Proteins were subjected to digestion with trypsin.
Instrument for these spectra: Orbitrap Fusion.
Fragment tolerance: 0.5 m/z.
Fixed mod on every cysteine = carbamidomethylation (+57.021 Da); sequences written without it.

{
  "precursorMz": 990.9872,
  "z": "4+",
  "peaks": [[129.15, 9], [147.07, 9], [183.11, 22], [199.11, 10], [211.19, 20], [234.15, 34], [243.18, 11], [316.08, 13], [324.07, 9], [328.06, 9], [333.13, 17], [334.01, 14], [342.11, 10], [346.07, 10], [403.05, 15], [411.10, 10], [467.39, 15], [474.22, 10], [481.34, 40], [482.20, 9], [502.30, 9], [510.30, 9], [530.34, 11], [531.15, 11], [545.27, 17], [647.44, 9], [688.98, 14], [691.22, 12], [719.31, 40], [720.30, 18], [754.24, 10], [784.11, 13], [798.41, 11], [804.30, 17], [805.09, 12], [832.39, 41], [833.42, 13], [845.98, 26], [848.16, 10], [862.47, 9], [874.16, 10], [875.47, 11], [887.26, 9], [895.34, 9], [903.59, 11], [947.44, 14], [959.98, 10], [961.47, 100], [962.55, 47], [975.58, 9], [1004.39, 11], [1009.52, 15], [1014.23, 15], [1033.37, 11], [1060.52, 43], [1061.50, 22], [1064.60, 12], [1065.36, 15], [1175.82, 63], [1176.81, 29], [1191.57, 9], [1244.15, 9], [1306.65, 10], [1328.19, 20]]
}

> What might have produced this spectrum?
NGRDYIIEVMDSSMPLIGEHVEEDKQLMADLVVSK
Assignment confidence: 99%

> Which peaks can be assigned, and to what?
147.07 y1; 234.15 y2; 328.06 b3; 333.13 y3; 481.34 b8^2+; 545.27 y5; 719.31 b6; 720.30 b6 M+1; 832.39 b7; 833.42 b7 M+1; 862.47 y8; 961.47 b8; 962.55 b8 M+1; 975.58 y9; 1014.23 y18^2+; 1060.52 b9; 1061.50 b9 M+1; 1175.82 y21^2+; 1191.57 b10; 1306.65 b11; 1328.19 y24^2+